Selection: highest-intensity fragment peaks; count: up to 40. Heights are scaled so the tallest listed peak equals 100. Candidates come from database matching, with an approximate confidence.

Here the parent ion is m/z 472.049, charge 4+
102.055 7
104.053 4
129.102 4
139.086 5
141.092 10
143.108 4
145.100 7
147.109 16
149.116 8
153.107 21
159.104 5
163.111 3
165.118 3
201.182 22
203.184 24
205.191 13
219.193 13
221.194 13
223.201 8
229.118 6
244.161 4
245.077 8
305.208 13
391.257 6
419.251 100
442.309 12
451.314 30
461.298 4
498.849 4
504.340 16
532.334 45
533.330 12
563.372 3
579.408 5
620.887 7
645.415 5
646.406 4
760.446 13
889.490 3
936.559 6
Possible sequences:
  [iTRAQ8plex]-NILDEIK[iTRAQ8plex]K[iTRAQ8plex] (confidence 70%)
  [iTRAQ8plex]-NILDELK[iTRAQ8plex]K[iTRAQ8plex] (confidence 30%)
Assigned peaks, taking the likeliest candidate: 102.055: Imm-E, 229.118: internal LD, 305.208: whole tag, 391.257: a1, 419.251: b1, 442.309: y2²⁺, 451.314: y1, 498.849: y3²⁺, 504.340: a2, 532.334: b2, 563.372: y4²⁺, 620.887: y5²⁺, 645.415: b3, 760.446: b4, 889.490: b5

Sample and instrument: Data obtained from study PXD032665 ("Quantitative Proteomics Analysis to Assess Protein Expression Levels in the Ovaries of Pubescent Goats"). The sample material stems from Capra hircus. Sample conditions: strain: Anhui white goat; material: ovary; itraq mix: prepubertal and pubertal ovaries. Digestion: trypsin. Acquired on Q Exactive HF.